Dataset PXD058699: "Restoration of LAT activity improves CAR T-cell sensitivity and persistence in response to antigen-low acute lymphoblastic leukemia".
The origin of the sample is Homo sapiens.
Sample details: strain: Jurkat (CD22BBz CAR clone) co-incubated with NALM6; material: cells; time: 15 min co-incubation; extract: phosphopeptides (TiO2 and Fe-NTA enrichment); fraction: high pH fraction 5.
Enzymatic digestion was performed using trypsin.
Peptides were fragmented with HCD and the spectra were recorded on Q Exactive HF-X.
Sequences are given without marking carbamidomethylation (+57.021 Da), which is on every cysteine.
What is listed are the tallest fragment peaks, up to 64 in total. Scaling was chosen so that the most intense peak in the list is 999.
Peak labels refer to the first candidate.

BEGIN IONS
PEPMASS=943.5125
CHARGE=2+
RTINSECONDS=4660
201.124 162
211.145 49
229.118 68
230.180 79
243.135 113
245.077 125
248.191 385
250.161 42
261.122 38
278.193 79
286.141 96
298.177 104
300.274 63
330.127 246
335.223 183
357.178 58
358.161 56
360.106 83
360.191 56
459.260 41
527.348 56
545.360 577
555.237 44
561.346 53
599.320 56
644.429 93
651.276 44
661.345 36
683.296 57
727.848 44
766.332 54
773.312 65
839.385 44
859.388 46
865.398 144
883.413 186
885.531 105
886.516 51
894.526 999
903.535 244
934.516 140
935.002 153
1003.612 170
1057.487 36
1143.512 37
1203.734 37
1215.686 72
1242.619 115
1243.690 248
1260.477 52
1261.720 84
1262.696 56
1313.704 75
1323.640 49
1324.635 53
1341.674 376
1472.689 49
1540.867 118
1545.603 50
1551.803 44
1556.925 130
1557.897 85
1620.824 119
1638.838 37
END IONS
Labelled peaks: 248.191 = y2 +PK[Label:2H(4)], 335.223 = y3 +S, 545.360 = y5 +PL, 644.429 = y6 +V, 1003.612 = y9 +PYV, 1203.734 = y11 +TV, 330.127 = b2 +R[Label:13C(6)]S[Phospho], 555.237 = b4 +PQ, 683.296 = b5 +Q, 883.413 = b7 +TV, 1341.674 = b11, 1551.803 = b13 +PL, 1638.838 = b14 +S, 230.180 = y2-H2O, 527.348 = y5-H2O, 766.332 = b6-H2O, 865.398 = b7-H2O, 1243.690 = b11-H3PO4, 1324.635 = b11-NH3, 1540.867 = b14-H3PO4, 1620.824 = b14-H2O, 894.526 = precursor-H3PO4(2+), 934.516 = precursor-H2O(2+), 935.002 = precursor-NH3(2+), 201.124 = TV internal, 211.145 = PL internal, 261.122 = PY internal, 298.177 = TVP internal, 360.191 = VPY internal, 459.260 = VPYV internal
Peptide: R[Label:13C(6)]S[Phospho]PQQTVPYVVPLSPK[Label:2H(4)], probability 99%
PTMs: a heavy SILAC label on R1, phosphorylation on S2 and a SILAC label on K16; Calculated monoisotopic mass: 1885.0108 Da; Mass error: -0.2 ppm; Share of listed intensity explained: 67%; Cleavages seen: 8 of 15; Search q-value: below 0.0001; Residues the ladder does not order: R1-S2, P3-Q4, T6-V7, P8-V10, P12-L13, P15-K16